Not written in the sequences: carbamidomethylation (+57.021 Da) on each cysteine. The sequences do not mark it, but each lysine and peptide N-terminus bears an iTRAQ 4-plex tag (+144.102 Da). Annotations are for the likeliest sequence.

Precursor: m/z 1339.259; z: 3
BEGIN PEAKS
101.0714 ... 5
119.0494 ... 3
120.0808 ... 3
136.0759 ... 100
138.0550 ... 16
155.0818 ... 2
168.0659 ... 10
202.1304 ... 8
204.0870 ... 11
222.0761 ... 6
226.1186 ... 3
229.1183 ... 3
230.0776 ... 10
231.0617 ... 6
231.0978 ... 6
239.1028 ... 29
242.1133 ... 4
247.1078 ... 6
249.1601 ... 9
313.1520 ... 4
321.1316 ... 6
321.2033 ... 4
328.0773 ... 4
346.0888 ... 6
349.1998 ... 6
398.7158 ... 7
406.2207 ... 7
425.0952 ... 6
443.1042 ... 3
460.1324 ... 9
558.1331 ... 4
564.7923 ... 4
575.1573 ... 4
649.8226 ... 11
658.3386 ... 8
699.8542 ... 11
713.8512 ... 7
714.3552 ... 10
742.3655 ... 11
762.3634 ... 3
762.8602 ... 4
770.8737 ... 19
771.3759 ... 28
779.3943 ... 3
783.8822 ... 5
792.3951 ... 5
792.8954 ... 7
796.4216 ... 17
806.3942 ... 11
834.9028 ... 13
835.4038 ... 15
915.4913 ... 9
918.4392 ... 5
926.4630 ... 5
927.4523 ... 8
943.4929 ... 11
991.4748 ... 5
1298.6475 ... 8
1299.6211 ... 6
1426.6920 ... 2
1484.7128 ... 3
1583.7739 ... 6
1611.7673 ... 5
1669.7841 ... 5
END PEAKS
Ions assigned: 136.0759 = Y immonium, 239.1028 = y2, 771.3759 = b14^2 13C, 770.8737 = b14^2, 796.4216 = b6, 835.4038 = b16^2 13C, 834.9028 = b16^2, 649.8226 = b11^2, 806.3942 = b15^2, 943.4929 = b7, 742.3655 = b13^2, 714.3552 = b12^2 13C, 230.0776 = DN internal, 915.4913 = a7, 460.1324 = DNDD internal, 1298.6475 = b11, 202.1304 = b1, 713.8512 = b12^2, 406.2207 = b3, 398.7158 = b6^2, 346.0888 = DDD internal, 231.0978 = TE internal, 1583.7739 = a15, 231.0617 = DD internal, 349.1998 = b2, 1611.7673 = b15, 926.4630 = b7-17, 918.4392 = b18-17^2, 101.0714 = Q immonium, 321.2033 = a2, 762.8602 = b14-17^2 13C, 242.1133 = PSG internal, 313.1520 = PSQ internal, 779.3943 = b6-17, 762.3634 = b14-17^2, 120.0808 = F immonium, 226.1186 = AGP internal, 229.1183 = DL internal, 1426.6920 = b12, 155.0818 = GP internal
Proposed peptide: GFGSFRFPSGNQGGAGPSQGSGGGTGGSVYTEDNDDDLYG, probable
PTMs: only the fixed ones
Chemical formula: C167[13C]3H243N48[15N]O65
Explained intensity: 73%
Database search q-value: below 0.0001
Protein: Transitional endoplasmic reticulum ATPase (Vcp, Q01853)
Taxon: Mus musculus
Observed mass: 4014.755 Da

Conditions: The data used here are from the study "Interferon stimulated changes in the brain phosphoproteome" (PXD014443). Sample organism: Mus musculus. Sample conditions: material: primary astrocytes; extract: singly phosphorylated peptides; fraction: 2. Protein digestion was performed with trypsin. What were the spectra measured on? Q Exactive.